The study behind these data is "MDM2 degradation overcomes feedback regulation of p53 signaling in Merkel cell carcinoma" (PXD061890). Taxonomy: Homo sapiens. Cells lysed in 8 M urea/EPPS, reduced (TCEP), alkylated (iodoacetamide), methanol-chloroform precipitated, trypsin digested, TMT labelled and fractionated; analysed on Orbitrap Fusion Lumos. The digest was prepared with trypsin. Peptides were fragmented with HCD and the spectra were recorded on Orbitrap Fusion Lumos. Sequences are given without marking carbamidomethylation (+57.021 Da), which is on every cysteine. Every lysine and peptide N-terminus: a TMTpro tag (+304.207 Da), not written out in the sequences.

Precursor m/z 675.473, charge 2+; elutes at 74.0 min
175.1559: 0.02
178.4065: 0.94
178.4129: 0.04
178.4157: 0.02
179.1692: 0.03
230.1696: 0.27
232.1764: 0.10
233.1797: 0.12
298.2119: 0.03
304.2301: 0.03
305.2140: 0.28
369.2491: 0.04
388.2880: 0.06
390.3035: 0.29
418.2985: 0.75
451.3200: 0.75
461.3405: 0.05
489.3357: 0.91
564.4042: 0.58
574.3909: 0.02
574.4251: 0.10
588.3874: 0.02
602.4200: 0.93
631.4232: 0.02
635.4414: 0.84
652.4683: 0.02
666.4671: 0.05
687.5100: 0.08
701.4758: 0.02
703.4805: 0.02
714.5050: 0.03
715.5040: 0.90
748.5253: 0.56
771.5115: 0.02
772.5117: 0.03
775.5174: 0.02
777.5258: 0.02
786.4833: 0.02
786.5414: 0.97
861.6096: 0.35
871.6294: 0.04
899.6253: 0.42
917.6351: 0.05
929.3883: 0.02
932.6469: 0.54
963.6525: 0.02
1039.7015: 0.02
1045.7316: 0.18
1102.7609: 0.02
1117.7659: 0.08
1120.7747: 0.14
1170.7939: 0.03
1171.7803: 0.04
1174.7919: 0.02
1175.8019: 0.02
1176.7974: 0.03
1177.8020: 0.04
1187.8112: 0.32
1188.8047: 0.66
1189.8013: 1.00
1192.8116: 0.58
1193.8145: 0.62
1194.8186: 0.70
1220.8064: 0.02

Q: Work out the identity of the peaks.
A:
786.54	b5
602.42	b3
489.34	b2
715.50	b4
635.44	y3
418.30	b1
451.32	y1
564.40	y2
748.53	y4
932.65	y6
899.63	b6
861.61	y5
390.30	a1
305.21	whole tag
574.43	a3
687.51	a4
461.34	a2
666.47	prec-H2O^2
871.63	a6
369.25	internal ALLA
298.21	internal ALL

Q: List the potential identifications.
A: LALLALK, probability 98%

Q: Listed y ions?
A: y1, y2, y3, y4, y5 and y6.

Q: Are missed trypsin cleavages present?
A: None present.